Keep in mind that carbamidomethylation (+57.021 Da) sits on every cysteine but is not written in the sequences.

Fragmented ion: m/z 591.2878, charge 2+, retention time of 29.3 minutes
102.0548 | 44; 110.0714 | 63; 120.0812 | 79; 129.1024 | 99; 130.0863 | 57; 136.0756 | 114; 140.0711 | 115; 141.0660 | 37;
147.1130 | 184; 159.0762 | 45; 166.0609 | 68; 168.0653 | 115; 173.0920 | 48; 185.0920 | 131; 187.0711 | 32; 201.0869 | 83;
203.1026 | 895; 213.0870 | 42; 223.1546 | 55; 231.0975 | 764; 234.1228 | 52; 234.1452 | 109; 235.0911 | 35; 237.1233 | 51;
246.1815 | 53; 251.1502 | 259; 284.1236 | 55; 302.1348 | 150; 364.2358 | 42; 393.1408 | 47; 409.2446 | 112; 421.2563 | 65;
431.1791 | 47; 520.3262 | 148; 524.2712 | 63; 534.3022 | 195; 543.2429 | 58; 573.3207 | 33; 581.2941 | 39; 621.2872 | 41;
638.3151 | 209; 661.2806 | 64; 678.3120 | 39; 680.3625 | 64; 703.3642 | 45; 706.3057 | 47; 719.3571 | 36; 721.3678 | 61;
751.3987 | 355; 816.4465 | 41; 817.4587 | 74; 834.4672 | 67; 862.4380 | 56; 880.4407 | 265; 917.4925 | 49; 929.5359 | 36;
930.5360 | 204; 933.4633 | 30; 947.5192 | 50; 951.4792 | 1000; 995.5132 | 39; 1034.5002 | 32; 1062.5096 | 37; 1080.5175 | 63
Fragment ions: 951.48 y8+; 203.10 a2+; 231.10 b2+; 751.40 y6+; 880.44 y7+; 638.32 y5+; 147.11 y1+; 302.13 b3+; 136.08 Y immonium; 409.24 y3+; 129.10 y1-H2O+; 201.09 int. EA; 1080.52 y9+; 524.27 y4+; 130.09 y1-NH3+; 862.44 y7-H2O+; 284.12 b3-H2O+; 246.18 y2+; 173.09 int. EA-CO; 393.14 int. NDY; 431.18 b4+; 102.05 E immonium; 213.09 b2-H2O+; 621.29 y5-NH3+; 1062.51 y9-H2O+; 933.46 y8-H2O+
Interpretation: TEAELNDYVK
Est. probability: 99%
Mods: none; Precursor mass error: -0.1 ppm; Matched intensity: 64%; Bonds covered: 9 of 9

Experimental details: The sample: run type: standard. Fragmented using HCD. The sample consists of synthetic peptides.